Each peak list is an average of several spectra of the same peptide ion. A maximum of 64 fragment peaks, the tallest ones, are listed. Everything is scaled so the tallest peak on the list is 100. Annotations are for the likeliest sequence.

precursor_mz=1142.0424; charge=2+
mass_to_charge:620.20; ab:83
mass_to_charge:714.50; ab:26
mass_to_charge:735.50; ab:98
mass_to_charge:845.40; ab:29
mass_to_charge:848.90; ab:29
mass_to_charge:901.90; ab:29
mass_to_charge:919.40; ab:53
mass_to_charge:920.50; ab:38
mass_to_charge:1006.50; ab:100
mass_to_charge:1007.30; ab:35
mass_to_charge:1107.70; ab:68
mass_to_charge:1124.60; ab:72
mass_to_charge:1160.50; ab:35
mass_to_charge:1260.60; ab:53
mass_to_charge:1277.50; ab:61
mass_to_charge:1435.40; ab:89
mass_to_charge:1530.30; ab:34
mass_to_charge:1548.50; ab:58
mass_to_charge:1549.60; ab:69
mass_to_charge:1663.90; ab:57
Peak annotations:
620.20 y5
735.50 y6
919.40 y8
1006.50 y9
1107.70 y10
714.50 b6
1277.50 b11
1663.90 b15
1260.60 b11-NH3
920.50 y8+i
First choice: NPEILFFDEATSALDTNTER
Confidence: 90%
Modified residues: none
Share of listed intensity explained: 57%
Order not fixed by the main ion series: N1-F6, F7-A10, A13-L14, T16-R20

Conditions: Origin (species): Schizosaccharomyces pombe. The experiment used CID for fragmentation. Fragment tolerance: 0.5 m/z.